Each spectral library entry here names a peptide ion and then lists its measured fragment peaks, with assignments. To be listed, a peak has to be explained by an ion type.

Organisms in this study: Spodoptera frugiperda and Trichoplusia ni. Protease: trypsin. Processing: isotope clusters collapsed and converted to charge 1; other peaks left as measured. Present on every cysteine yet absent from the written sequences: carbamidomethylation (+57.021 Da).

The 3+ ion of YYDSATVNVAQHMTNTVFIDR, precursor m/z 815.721
110.072 Th / 11 (immonium H)
120.081 Th / 19 (immonium F)
136.076 Th / 100 (immonium Y)
143.118 Th / 2 (internal VA-CO)
171.113 Th / 2 (internal VA)
173.092 Th / 2 (internal AT)
173.128 Th / 4 (internal TV-CO)
175.119 Th / 16 (y1)
183.113 Th / 1 (internal TV-H2O)
185.055 Th / 2 (internal DS-H2O)
186.123 Th / 4 (internal VN-CO)
201.123 Th / 5 (internal TV)
203.066 Th / 2 (internal DS)
214.118 Th / 6 (internal VN)
229.118 Th / 2 (internal ID)
279.098 Th / 2 (internal YD)
285.156 Th / 3 (internal NVA)
290.145 Th / 3 (y2)
299.139 Th / 49 (a2)
313.188 Th / 2 (internal VNV)
315.167 Th / 4 (internal TVN)
327.134 Th / 6 (b2)
337.160 Th / 2 (internal AQH)
348.119 Th / 2 (internal YDS-H2O)
366.130 Th / 1 (internal YDS)
375.152 Th / 3 (internal DSAT)
403.230 Th / 3 (y3)
442.160 Th / 5 (b3)
550.299 Th / 6 (y4)
649.364 Th / 2 (y5)
716.848 Th / 2 (y12++)
733.385 Th / 2 (y6-NH3)
750.415 Th / 2 (y6)
766.396 Th / 2 (y13++)
823.408 Th / 4 (y14++)
864.454 Th / 5 (y7)
965.502 Th / 13 (y8)
1002.506 Th / 2 (y18++)
1096.541 Th / 17 (y9)
1233.602 Th / 26 (y10)
1344.642 Th / 5 (y11-NH3)
1361.662 Th / 8 (y11)
1415.676 Th / 2 (y12-NH3)
1432.699 Th / 14 (y12)
1531.759 Th / 3 (y13)
1645.816 Th / 2 (y14)
1744.882 Th / 3 (y15)
1845.929 Th / 5 (y16)
2102.007 Th / 2 (y19-NH3)
2119.035 Th / 6 (y19)
Reliability: confident, 99%

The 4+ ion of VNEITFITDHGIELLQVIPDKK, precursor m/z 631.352
110.072 Th / 6 (immonium H)
120.081 Th / 29 (immonium F)
129.102 Th / 36 (y1-H2O)
130.087 Th / 7 (y1-NH3)
147.113 Th / 14 (y1)
186.124 Th / 7 (a2)
197.092 Th / 17 (b2-NH3)
214.118 Th / 34 (b2)
275.208 Th / 50 (y2)
326.135 Th / 8 (b3-NH3)
326.172 Th / 5 (internal IPD)
341.182 Th / 29 (internal PDK)
341.218 Th / 3 (y6-H2O++)
343.161 Th / 27 (b3)
357.176 Th / 7 (internal NEI)
390.237 Th / 5 (y3)
405.249 Th / 4 (y7-H2O++)
469.277 Th / 10 (y4-H2O)
487.288 Th / 100 (y4)
600.372 Th / 24 (y5)
699.440 Th / 18 (y6)
810.475 Th / 13 (y7-NH3)
827.497 Th / 14 (y7)
1469.731 Th / 3 (b13)
1819.045 Th / 7 (y16)
2067.156 Th / 11 (y18)
Reliability: confident, 99%

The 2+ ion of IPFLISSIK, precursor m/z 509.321
120.081 Th / 33 (immonium F)
129.102 Th / 31 (y1-H2O)
130.086 Th / 28 (y1-NH3)
147.113 Th / 41 (y1)
173.129 Th / 6 (internal IS-CO)
183.114 Th / 6 (internal IS-H2O)
183.149 Th / 24 (a2)
199.180 Th / 7 (internal LI-CO)
201.123 Th / 57 (internal IS)
211.144 Th / 19 (b2)
217.134 Th / 86 (internal PF-CO)
227.176 Th / 7 (internal LI)
233.165 Th / 11 (internal FL-CO)
242.186 Th / 2 (y2-H2O)
245.128 Th / 61 (internal PF)
260.197 Th / 13 (y2)
261.159 Th / 18 (internal FL)
270.145 Th / 11 (internal ISS-H2O)
288.156 Th / 4 (internal ISS)
314.208 Th / 2 (internal LIS)
347.229 Th / 16 (y3)
358.212 Th / 42 (b3)
374.243 Th / 6 (internal FLI)
401.240 Th / 6 (internal LISS)
416.250 Th / 4 (y4-H2O)
434.262 Th / 47 (y4)
443.301 Th / 5 (a4)
471.295 Th / 10 (b4)
529.336 Th / 3 (y5-H2O)
547.345 Th / 36 (y5)
558.327 Th / 3 (internal PFLIS)
642.420 Th / 1 (y6-H2O)
645.361 Th / 3 (internal PFLISS)
660.429 Th / 93 (y6)
740.434 Th / 3 (b7-H2O)
807.497 Th / 99 (y7)
904.550 Th / 100 (y8)
Reliability: confident, 99%